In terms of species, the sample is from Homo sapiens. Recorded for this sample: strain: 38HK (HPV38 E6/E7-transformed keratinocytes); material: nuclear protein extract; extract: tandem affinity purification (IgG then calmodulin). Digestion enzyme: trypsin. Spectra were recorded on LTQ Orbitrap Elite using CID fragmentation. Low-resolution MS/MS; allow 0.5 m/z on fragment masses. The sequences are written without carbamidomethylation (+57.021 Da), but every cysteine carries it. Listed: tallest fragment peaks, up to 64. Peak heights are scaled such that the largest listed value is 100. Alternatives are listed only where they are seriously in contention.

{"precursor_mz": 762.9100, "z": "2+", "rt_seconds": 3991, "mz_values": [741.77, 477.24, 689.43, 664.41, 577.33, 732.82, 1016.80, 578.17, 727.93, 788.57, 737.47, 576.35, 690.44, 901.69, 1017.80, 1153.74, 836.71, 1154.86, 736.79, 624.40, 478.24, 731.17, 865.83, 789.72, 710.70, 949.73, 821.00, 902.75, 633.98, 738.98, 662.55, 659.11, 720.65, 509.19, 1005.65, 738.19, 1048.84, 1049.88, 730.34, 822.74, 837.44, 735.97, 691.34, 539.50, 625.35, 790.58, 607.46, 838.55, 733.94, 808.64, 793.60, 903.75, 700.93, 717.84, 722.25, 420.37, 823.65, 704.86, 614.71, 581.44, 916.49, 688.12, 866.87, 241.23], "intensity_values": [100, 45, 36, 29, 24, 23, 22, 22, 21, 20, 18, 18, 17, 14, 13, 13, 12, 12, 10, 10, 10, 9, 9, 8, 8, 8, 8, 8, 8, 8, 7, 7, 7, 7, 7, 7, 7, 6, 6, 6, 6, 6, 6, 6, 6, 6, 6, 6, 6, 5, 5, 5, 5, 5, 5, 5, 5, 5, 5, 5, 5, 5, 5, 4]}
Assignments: 576.35 y5, 689.43 y6, 607.46 b5, 836.71 b7, 949.73 b8, 690.44 y6+i
Peptide call: HDLLQKTLGESQR, probability 70%
Precursor neutral mass: 1523.805 Da